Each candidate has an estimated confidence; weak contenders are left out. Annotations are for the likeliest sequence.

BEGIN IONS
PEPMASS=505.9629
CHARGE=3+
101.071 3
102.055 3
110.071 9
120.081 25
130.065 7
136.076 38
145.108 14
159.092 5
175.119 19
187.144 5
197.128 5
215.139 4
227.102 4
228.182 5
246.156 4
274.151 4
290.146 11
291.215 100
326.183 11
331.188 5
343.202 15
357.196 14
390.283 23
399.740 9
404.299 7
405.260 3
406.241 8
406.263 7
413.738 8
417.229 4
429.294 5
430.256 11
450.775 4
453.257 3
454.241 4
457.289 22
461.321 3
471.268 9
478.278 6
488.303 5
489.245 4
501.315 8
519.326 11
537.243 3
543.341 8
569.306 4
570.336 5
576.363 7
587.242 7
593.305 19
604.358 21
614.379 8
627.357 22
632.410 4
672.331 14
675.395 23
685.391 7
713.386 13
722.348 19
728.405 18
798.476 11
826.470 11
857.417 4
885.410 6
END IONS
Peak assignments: {"175.119": "y1 +R", "246.156": "y2 +A", "471.268": "y4 +QP", "570.336": "y5 +V", "627.357": "y6 +G", "728.405": "y7 +T", "457.289": "b3 +(itraq4)-AQL", "604.358": "b4 +F", "675.395": "b5 +A", "326.183": "y3-NH3", "453.257": "y4-H2O", "454.241": "y4-NH3", "429.294": "a3", "576.363": "a4", "101.071": "Imm-Q", "120.081": "Imm-F", "145.108": "cleaved tag"}
Best candidate: (itraq4)-AQLFALTGVQPAR (prob. 99%)
Mods: an iTRAQ 4-plex tag on the N-terminus
Mass error: -1.5 ppm
Cleavages seen: 9 of 12
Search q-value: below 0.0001
Protein match: Ubiquitin carboxyl-terminal hydrolase 14 (Usp14, Q9JMA1)
Residues: 31-43
Protein's organism: Mus musculus
Observed mass: 1514.867 Da

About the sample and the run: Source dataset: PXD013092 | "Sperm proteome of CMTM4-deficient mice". Derived from Mus musculus. Sample conditions: material: sperm; itraq mix: Cmtm4 knockout and wild type. The protease here was trypsin. Spectra from Q Exactive.